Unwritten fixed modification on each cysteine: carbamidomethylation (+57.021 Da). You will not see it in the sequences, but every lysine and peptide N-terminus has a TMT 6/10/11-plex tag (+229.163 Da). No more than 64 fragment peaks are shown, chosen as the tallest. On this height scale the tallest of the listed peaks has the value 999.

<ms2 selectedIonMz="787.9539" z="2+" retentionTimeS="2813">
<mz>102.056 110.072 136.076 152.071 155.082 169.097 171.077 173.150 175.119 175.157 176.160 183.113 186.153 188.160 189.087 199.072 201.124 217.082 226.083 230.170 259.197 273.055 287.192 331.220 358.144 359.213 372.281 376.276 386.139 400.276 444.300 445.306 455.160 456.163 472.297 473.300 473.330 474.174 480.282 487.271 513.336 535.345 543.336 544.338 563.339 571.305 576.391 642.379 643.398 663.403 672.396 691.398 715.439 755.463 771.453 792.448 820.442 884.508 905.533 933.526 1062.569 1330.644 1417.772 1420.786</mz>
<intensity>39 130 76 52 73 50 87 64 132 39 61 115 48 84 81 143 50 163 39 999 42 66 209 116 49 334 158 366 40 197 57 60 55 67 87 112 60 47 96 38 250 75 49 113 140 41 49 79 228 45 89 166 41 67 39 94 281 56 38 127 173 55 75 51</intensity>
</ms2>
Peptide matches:
1) GLYQELEHK (confidence 0.99)
Modifications: only the fixed ones
Precursor mass error: +4.0 ppm
Matched intensity: 53%
Bond coverage: 8 of 8
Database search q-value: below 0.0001
Source protein: Inactive ADP-ribosyltransferase ARH2 (Adprhl1, Q8BGK2)
Measured neutral mass: 1573.893 Da
Residues whose order the peaks leave open: none
Peak assignments: immonium E 102.056, immonium H 110.072, immonium Y 136.076, cleaved tag 230.170, a(1)+ 259.197, b(1)+ 287.192, a(2)+ 372.281, y(1)+ 376.276, b(2)+ 400.276, y(2)+ 513.336, a(3)+ 535.345, b(3)+ 563.339, y(3)+ 642.379, a(4)+ 663.403, b(4)+ 691.398, y(4)+ 755.463, a(5)+ 792.448, b(5)+ 820.442, y(5)+ 884.508, a(6)+ 905.533, b(6)+ 933.526, b(7)+ 1062.569

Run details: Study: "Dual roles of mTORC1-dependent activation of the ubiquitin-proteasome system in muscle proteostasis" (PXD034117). Sample organism: Mus musculus. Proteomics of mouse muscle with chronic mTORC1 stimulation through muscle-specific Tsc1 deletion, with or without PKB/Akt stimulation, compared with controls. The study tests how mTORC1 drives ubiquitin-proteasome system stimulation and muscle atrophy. Conditions of this sample: material: skeletal muscle. Proteolytic enzyme: trypsin. Instrument | Q Exactive HF.